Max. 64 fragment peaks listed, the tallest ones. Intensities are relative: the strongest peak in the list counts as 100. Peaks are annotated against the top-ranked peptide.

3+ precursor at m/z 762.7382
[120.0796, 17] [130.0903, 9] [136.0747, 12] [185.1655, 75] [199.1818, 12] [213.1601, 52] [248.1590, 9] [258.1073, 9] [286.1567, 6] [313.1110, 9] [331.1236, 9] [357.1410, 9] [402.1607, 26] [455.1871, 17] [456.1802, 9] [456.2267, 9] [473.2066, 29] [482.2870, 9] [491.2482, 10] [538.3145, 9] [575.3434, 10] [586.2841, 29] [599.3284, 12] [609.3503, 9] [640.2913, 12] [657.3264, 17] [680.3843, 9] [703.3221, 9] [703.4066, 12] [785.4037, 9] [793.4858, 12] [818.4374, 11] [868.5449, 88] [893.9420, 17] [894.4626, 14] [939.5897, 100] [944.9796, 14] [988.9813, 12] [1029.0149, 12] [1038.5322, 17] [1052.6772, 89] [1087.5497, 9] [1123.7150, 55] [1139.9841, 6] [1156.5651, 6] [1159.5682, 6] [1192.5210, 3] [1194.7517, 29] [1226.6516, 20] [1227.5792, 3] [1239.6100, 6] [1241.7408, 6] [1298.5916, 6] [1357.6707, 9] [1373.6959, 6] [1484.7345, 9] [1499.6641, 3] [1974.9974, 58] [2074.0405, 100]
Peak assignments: 248.1590 is y2; 491.2482 is y4; 703.4066 is y6; 818.4374 is y7; 1226.6516 is y11; 893.9420 is y16(2+); 1974.9974 is y18; 2074.0405 is y19; 213.1601 is b2; 599.3284 is b11(2+); 1029.0149 is y19-17(2+); 185.1655 is a2
Candidates, best first:
1. LVVSTSC[+57.0215]SLLHTAVDLVNETK: 90%
PTMs: carbamidomethylation on C7; Calculated mass: 2285.1937 Da; Cleavages seen: 9 of 20; Observed mass: 2285.193 Da

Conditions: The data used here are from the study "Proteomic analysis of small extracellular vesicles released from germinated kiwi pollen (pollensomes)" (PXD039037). The sample under study is from Actinidia chinensis. Extracellular vesicles (pollensomes) were isolated from the medium of kiwi pollen germinated in vitro and profiled by proteomics. The aim was to characterise the vesicle proteome and its markers such as ALIX homolog. Conditions of this sample: material: extracellular vesicles from pollen; treatment: germinated pollen; medium: germination medium (10% sucrose, boric acid, calcium nitrate). The digest was prepared with trypsin. The mass spectrometer was TripleTOF 6600.